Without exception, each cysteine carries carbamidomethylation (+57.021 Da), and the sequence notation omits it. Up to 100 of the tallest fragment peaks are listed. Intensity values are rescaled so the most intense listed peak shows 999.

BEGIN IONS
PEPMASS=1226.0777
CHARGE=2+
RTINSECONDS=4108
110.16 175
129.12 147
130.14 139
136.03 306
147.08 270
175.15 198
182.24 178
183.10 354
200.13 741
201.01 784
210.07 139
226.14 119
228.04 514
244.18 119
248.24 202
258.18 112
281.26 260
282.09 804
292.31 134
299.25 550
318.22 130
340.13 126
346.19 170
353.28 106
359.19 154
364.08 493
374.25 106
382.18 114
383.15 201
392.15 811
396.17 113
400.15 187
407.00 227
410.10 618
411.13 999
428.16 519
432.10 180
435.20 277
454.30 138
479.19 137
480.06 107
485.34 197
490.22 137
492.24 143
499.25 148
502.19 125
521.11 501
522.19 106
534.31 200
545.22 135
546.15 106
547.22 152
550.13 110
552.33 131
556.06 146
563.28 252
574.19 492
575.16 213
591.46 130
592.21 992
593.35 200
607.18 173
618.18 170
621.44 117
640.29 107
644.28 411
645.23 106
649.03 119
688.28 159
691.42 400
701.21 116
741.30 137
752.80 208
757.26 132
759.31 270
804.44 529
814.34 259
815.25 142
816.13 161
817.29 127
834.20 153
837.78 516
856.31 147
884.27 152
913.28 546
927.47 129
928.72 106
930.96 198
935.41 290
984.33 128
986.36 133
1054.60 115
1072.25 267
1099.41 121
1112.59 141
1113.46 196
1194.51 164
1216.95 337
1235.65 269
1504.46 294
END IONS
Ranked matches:
1. QVAEYADGIGPDYHMLVAEGSTK: 99%
Theoretical neutral mass: 2450.1424 Da
Intensity explained: 54%
Cleavages seen: 15 of 22
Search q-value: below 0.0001
Precursor neutral mass: 2450.141 Da
Interpreted peaks:
147.08 y1
248.24 y2
392.15 y4
521.11 y5
592.21 y6
691.42 y7
804.44 y8
935.41 y9
1235.65 y11
1504.46 y14
752.80 y14++
837.78 y16++
1112.59 y21++
228.04 b2
299.25 b3
428.16 b4
834.20 b8
129.12 y1-H2O
210.07 b2-H2O
282.09 b3-NH3
410.10 b4-H2O
411.13 b4-NH3
644.28 b6-H2O
759.31 b7-H2O
986.36 b10-H2O
200.13 a2
400.15 a4
563.28 a5
574.19 b5-NH3 or y6-H2O
1216.95 precursor-H2O++
110.16 H immonium
136.03 Y immonium
522.19 y5 13C
593.35 y6 13C

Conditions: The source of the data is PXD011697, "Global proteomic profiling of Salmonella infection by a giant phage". Organism of origin: Salmonella phage SPN3US. Sample conditions: material: cells; medium: M9CA medium with glucose. Digestion of the proteins employed trypsin. The experiment used Orbitrap Fusion Lumos as its mass spectrometer. Fragment masses are of low resolution, good to about 0.5 m/z.